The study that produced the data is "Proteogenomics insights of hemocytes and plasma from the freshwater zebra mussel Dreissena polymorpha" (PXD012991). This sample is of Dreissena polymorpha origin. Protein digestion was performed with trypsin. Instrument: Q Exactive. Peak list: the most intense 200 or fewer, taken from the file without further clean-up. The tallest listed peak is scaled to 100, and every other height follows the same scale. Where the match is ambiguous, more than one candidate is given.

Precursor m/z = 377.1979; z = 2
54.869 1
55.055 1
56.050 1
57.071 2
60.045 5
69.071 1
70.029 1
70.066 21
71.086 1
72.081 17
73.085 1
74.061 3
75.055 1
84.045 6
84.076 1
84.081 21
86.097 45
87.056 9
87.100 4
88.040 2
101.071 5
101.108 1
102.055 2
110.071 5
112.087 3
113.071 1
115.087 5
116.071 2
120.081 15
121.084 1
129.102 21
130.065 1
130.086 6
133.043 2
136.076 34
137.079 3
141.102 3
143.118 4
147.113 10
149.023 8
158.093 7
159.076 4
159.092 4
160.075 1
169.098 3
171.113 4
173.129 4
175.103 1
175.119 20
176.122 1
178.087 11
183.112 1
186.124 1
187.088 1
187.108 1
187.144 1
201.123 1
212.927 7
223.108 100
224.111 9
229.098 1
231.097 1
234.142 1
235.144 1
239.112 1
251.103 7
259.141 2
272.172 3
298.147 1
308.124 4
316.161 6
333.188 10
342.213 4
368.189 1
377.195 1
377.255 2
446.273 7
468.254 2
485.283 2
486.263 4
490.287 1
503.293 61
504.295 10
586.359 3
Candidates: {"SYGLGTR": "75%"}
Measured neutral mass: 752.381 Da
Peak identities: a1 = 60.05, Imm-T = 74.06, Imm-L/I = 86.10, Imm-L/I 13C = 87.10, Imm-R-NH3 = 112.09, Imm-Y = 136.08, Imm-Y 13C = 137.08, GL-CO internal = 143.12, y1-NH3 = 158.09, GT internal = 159.08, GL internal = 171.11, y1 = 175.12, y1 13C = 176.12, a2 = 223.11, a2 13C = 224.11, b2 = 251.10, y2-NH3 = 259.14, b3 = 308.12, y3-NH3 = 316.16, y3 = 333.19, p-H2O++ = 368.19, y4 = 446.27, y5-H2O = 485.28, y5-NH3 = 486.26, y5 = 503.29, y5 13C = 504.30